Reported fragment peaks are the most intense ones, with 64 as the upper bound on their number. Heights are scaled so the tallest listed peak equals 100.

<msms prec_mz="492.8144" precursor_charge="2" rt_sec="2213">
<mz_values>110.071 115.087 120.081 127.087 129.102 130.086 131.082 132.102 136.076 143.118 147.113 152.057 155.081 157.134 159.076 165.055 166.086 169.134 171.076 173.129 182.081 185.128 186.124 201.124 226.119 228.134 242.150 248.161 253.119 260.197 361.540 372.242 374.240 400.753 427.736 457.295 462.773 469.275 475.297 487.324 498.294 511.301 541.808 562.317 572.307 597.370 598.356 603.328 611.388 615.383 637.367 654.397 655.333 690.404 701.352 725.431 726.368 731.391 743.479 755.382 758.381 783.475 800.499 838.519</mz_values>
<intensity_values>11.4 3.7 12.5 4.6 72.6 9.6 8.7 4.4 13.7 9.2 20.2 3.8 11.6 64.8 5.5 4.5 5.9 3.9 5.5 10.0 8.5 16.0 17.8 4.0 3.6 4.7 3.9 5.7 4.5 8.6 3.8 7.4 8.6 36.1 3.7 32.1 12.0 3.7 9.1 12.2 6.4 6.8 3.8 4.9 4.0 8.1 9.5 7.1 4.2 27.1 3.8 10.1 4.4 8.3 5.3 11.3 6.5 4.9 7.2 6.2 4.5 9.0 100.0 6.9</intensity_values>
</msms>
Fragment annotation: y1 at 147.11 | y2 at 260.20 | y3 at 374.24 | y4 at 487.32 | y5 at 615.38 | y6 at 743.48 | y6++ at 372.24 | y7 at 800.50 | y7++ at 400.75 | y8++ at 457.30 | b2 at 185.13 | b3 at 242.15 | b6 at 611.39 | b7 at 725.43 | b8 at 838.52 | y1-H2O at 129.10 | y1-NH3 at 130.09 | y5-NH3 at 598.36 | y7-NH3 at 783.48 | a2 at 157.13 | int GK at 186.12 | int LN at 228.13 | int QLNL at 469.28
Candidates, best first:
1. ALGKQLNLK | 99%
Modifications: none
Elemental formula: C44H81N13O12
Explained intensity: 65%
Observed mass: 983.614 Da

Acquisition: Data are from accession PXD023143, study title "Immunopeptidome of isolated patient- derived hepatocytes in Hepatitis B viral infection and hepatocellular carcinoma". Derived from Homo sapiens. Recorded for this sample: extract: HLA-I bound peptides (immunoprecipitation). The experiment did not involve protease digestion of the sample. Data were collected with HCD fragmentation on Orbitrap Fusion Lumos.